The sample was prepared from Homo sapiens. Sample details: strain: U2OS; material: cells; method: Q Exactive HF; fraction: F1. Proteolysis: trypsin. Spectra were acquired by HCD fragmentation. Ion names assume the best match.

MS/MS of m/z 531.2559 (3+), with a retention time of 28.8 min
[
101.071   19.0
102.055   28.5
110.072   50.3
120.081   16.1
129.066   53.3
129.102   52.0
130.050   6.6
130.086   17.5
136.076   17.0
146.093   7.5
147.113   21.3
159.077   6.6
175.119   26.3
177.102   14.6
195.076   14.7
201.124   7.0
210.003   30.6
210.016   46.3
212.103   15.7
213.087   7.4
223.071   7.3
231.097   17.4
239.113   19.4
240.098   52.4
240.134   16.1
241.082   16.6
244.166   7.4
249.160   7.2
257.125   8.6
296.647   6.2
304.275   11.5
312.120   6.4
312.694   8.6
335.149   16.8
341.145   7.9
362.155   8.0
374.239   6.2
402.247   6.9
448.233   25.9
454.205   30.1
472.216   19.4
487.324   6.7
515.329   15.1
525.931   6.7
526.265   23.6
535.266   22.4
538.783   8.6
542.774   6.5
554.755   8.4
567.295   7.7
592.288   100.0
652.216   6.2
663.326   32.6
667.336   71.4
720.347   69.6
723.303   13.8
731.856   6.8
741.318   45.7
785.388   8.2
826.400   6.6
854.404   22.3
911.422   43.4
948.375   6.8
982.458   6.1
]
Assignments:
175.12 → y(1) +R
335.15 → y(2) +C[Carbamidomethyl]
448.23 → y(3) +L
535.27 → y(4) +S
592.29 → y(5) +G
296.65 → y(5)++
663.33 → y(6) +A
720.35 → y(7) +G
567.30 → y(11)++
667.34 → y(13)++ +AE
731.86 → y(14)++ +E
241.08 → b(2)-H2O
312.12 → b(3)-H2O
741.32 → b(7)-H2O
854.40 → b(8)-H2O
911.42 → b(9)-H2O
982.46 → b(10)-H2O
102.06 → a(1)
231.10 → a(2)
101.07 → int. GA-CO
129.07 → int. GA
201.12 → int. SL
Possible peptides:
1. EEAERGSLGAGSLC[Carbamidomethyl]R (prob. 99%)
Mods: carbamidomethylation on C14
Calculated mass: 1590.7420 Da
Intensity explained: 50%
Protein match: Partitioning defective 6 homolog gamma (PARD6G, Q9BYG4)
Order not fixed by the main ion series: A3-E4, R5-L8